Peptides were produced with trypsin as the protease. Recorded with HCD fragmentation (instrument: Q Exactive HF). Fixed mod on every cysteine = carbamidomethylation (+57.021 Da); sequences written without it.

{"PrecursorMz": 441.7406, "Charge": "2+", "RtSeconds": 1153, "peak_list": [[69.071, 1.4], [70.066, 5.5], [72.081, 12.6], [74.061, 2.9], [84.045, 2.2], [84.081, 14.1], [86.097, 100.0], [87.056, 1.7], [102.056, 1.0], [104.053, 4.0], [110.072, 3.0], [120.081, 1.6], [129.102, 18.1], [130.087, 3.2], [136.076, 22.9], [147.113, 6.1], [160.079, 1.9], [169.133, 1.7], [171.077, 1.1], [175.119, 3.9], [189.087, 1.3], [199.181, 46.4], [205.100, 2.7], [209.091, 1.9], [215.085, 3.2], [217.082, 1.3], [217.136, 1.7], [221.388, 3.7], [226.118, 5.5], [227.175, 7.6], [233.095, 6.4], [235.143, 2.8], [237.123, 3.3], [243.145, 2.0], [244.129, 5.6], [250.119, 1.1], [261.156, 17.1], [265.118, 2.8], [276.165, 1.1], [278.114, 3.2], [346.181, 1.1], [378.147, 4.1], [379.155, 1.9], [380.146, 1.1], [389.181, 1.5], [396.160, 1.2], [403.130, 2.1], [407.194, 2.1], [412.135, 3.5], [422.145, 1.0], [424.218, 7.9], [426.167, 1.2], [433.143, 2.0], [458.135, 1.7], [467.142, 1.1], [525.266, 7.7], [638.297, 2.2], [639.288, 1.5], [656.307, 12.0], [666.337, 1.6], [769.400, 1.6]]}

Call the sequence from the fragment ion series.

Precursor (2+) at m/z 441.7406: neutral mass 881.467 Da.

From a start of water plus a proton (19.018), the y ions read from the C-terminal end:
y1 147.113: +128.095 = K
y2 261.156: +114.043 = N
y3 424.218: +163.062 = Y
y4 525.266: +101.048 = T
y5 656.307: +131.041 = M
How far from the last y ion to MH+? 226.17 = perhaps L/I + L/I

Sequence with mass gaps: <gap 226.17>MTYNK.

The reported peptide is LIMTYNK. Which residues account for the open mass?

The gap of 226.17 is LI, calculated 226.168.
Peptide mass: 881.468 Da (calculated).

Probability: 99%
Peak annotations:
74.061 immonium T
84.081 immonium K-NH3
86.097 immonium L/I
87.056 immonium N
104.053 immonium M
129.102 y1-H2O+
130.087 y1-NH3+
136.076 immonium Y
147.113 y1+
199.181 a2+
205.100 int(MT-CO)
215.085 int(MT-H2O)
227.175 b2+
233.095 int(MT)
237.123 int(TY-CO)
243.145 y2-H2O+
244.129 y2-NH3+
250.119 int(YN-CO)
261.156 y2+
265.118 int(TY)
278.114 int(YN)
346.181 int(IMT)
378.147 int(MTY-H2O)
396.160 int(MTY)
407.194 y3-NH3+
424.218 y3+
525.266 y4+
638.297 y5-H2O+
656.307 y5+